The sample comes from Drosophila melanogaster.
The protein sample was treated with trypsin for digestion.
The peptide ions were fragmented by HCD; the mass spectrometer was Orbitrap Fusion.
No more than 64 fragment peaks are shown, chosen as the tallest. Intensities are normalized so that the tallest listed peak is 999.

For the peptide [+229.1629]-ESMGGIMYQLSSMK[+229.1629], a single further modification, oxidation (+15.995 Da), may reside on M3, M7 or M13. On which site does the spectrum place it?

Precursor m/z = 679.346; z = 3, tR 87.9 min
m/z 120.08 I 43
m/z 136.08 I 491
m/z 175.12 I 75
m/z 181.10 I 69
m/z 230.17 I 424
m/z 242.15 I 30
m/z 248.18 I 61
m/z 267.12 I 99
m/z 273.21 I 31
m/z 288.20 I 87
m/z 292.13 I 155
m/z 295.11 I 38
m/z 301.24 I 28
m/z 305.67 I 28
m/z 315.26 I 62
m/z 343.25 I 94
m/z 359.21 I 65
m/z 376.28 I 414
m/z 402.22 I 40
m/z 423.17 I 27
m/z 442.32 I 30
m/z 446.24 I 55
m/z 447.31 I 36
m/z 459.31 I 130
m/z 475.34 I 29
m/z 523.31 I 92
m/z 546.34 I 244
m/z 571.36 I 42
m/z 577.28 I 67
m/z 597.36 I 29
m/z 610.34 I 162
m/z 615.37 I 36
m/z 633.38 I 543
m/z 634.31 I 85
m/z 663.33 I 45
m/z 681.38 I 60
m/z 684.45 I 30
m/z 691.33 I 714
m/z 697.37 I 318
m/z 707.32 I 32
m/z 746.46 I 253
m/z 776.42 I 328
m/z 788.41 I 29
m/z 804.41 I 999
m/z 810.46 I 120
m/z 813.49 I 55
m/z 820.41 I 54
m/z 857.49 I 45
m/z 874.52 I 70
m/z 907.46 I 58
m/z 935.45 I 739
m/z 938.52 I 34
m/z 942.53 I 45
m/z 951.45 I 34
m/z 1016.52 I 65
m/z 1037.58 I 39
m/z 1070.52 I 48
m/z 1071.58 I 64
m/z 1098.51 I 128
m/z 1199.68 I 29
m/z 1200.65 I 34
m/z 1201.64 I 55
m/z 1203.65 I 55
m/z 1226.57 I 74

The modification must be on M13, not on M7, to fit y3 at 610.34, y4 at 697.37 and b7 at 935.45. M13 fits b5 at 691.33, b6 at 804.41 and b7 at 935.45; the alternative, M3, fails to. Site assignment: M13 ([+229.1629]-ESMGGIMYQLSSM[+15.9949]K[+229.1629]).

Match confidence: very strong, 99%
What each peak is: 136.08 is immonium Y; 230.17 is whole tag; 242.15 is int QL; 267.12 is int MY-CO; 292.13 is int YQ; 295.11 is int MY; 305.67 is y3++; 359.21 is b1; 376.28 is y1; 423.17 is int MYQ; 446.24 is b2; 459.31 is y2-CH4SO; 523.31 is y2; 546.34 is y3-CH4SO; 577.28 is b3; 610.34 is y3; 633.38 is y4-CH4SO; 634.31 is b4; 663.33 is a5; 691.33 is b5; 697.37 is y4; 746.46 is y5-CH4SO; 776.42 is a6; 804.41 is b6; 810.46 is y5; 874.52 is y6-CH4SO; 907.46 is a7; 935.45 is b7; 938.52 is y6; 1037.58 is y7-CH4SO; 1070.52 is a8; 1098.51 is b8; 1226.57 is b9